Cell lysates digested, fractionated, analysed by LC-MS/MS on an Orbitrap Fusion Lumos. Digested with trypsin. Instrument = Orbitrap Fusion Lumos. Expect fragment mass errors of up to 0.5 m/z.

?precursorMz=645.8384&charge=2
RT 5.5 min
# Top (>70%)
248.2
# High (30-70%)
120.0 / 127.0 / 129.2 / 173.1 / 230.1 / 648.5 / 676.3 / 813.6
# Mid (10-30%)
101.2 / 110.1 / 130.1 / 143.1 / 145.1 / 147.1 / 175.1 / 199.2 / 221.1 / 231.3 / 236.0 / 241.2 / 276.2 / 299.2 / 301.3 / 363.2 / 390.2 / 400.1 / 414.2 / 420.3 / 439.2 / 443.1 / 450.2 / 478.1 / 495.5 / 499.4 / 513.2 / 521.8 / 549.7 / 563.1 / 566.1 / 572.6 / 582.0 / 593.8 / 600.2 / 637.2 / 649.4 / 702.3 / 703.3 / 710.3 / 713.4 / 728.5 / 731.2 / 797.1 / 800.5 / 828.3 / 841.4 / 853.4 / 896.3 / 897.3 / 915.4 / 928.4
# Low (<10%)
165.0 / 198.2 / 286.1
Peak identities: a1 = 101.2; imm(H) = 110.1; imm(F) = 120.0; y1-H2O = 129.2; y1 = 147.1; b2-H2O = 198.2; b2-NH3 = 199.2; y2-H2O = 230.1; y2 = 248.2; y3 or b3 = 363.2; y4 = 450.2; b4 = 478.1; y5 = 563.1; y10^2+ = 582.0; y6 = 676.3; b6-H2O = 710.3; b6 = 728.5; y7 = 813.6; b7 = 841.4; y8 or b8 = 928.4
Candidates:
  KSFDHLISDTK, almost certain, 99%
Calculated mass: 1289.6616 Da
Error: +0.5 ppm
Cleavages seen: 7 of 10
Residues whose order the peaks leave open: S2-D4, S8-D9